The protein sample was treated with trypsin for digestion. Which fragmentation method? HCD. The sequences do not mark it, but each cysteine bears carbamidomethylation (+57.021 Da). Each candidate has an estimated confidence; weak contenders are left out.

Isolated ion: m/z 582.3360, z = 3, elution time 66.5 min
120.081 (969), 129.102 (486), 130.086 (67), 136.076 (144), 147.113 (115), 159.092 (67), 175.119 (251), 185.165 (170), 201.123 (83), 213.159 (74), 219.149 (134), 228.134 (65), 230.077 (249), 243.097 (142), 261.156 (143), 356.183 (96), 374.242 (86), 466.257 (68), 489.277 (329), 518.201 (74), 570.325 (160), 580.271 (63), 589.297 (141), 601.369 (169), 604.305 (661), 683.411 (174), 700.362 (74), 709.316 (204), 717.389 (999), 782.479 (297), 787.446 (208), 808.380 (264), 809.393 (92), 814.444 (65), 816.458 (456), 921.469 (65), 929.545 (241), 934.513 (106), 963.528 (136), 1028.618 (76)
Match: VLKNLDVFVLDNSLR
Reliability: near certain
Could also be: nothing close
Modifications: none
Monoisotopic mass: 1743.9883 Da
Share of listed intensity explained: 64%
Backbone bonds with an ion: 8 of 14
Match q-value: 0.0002
Peak assignments: y(6)+ (717.389), F immonium (120.081), y(5)+ (604.305), y(7)+ (816.458), y(4)+ (489.277), b(7)+ (782.479), y(1)+ (175.119), DN internal (230.077), b(8)+ (929.545), b(6)+ (683.411), a(2)+ (185.165), y(8)+ (963.528), b(4)-H2O++ (219.149), SL internal (201.123), b(9)+ (1028.618), b(2)+ (213.159), y(6)-NH3+ (700.362), NL internal (228.134)